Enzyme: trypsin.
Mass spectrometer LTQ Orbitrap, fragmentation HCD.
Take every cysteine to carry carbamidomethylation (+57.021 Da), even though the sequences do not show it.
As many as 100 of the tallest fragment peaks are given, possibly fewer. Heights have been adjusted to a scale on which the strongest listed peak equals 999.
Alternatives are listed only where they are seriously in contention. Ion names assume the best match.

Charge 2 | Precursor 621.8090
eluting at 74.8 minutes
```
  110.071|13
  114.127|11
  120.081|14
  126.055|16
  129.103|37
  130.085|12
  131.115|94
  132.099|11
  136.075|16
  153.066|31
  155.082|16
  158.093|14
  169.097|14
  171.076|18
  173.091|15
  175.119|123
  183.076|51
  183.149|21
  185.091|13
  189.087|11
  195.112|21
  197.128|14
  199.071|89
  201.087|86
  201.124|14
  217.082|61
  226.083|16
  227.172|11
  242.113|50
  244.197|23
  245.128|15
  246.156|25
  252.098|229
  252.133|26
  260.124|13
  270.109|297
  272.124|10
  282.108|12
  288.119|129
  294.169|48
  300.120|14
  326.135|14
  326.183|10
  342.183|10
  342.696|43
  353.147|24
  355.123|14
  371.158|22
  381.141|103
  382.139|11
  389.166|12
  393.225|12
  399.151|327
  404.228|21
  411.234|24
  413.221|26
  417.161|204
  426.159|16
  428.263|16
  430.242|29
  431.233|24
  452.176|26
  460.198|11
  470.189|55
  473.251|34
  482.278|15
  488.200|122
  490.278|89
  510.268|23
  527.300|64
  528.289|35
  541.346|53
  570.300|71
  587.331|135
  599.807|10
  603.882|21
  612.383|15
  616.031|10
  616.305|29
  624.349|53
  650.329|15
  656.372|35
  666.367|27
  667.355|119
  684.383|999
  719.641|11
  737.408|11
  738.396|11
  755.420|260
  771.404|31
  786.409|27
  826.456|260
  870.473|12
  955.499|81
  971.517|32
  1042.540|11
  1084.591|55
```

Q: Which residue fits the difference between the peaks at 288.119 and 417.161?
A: The interval measures 129.042 and matches glutamate (E), residue mass 129.043.

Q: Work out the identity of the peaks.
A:
684.383	y6
399.151	b4-H2O
270.109	b3-H2O
826.456	y8
755.420	y7
417.161	b4
587.331	y5
288.119	b3
175.119	y1
488.200	b5
667.355	y6-NH3
490.278	y4
199.071	SE-H2O internal
201.087	b2
955.499	y9
570.300	y5-NH3
217.082	SE internal
470.189	b5-H2O
183.076	b2-H2O
342.696	y6^2
473.251	y4-NH3
413.221	PPFA internal
246.156	y2
510.268	PPPFA internal
195.112	PP internal
171.076	TS-H2O internal
245.128	PF internal
173.091	a2
120.081	immonium F
169.097	AP internal
158.093	y1-NH3
260.124	a3
389.166	a4
393.225	y3
189.087	TS internal
1042.540	y10
738.396	y7-NH3
272.124	EAA internal
342.183	PPF internal

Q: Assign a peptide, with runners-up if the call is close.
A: [Acetyl]-GTSEAAPPPFAR
Estimated confidence: almost certain
Next best: none found

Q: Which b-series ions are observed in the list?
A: b2, b3, b4 and b5.

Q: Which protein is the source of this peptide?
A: Dual specificity phosphatase 28 (Dusp28, Q8BTR5), residues 2 to 13.

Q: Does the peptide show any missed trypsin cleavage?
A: Zero.

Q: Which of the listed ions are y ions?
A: y1, y2, y3, y4, y5, y6, y7, y8, y9 and y10.